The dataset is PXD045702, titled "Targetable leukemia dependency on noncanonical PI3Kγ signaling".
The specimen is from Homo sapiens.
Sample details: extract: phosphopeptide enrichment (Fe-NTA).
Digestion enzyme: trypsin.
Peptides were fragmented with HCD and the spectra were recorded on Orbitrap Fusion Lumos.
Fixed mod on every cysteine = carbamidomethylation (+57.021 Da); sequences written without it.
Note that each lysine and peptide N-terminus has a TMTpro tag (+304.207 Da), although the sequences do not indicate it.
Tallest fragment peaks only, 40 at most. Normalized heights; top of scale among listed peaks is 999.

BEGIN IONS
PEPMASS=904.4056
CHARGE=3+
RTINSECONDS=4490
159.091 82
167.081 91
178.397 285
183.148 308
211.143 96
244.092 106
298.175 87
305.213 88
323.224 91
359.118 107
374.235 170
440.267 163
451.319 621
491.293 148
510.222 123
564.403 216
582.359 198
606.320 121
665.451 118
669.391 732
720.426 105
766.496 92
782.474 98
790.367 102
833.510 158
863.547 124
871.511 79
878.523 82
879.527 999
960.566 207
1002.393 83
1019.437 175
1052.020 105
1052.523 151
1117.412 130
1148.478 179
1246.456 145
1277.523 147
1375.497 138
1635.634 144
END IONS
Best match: WDS(+79.97)DNDEENEDVPISMK
Est. probability: 99%
Calculated monoisotopic mass: 2710.1967 Da
Precursor error: -0.6 ppm
Intensity explained: 70%
Bonds covered: 11 of 16
From protein: DmX-like protein 1 (DMXL1, Q9Y485)
Order taken from the database: S3-N5, N9-V12
Fragment matches: 159.091 [Imm-W] | 183.148 [internal PI-CO] | 211.143 [internal PI] | 244.092 [internal EN] | 298.175 [internal PIS] | 305.213 [tag ion] | 359.118 [internal NDE] | 440.267 [y5++] | 451.319 [y1] | 491.293 [b1] | 582.359 [y2] | 606.320 [b2] | 669.391 [y3] | 782.474 [y4] | 790.367 [b4-H3PO4] | 879.527 [y5] | 1002.393 [b5] | 1019.437 [b6-H3PO4] | 1117.412 [b6] | 1148.478 [b7-H3PO4] | 1246.456 [b7] | 1277.523 [b8-H3PO4] | 1375.497 [b8] | 1635.634 [b11-H3PO4]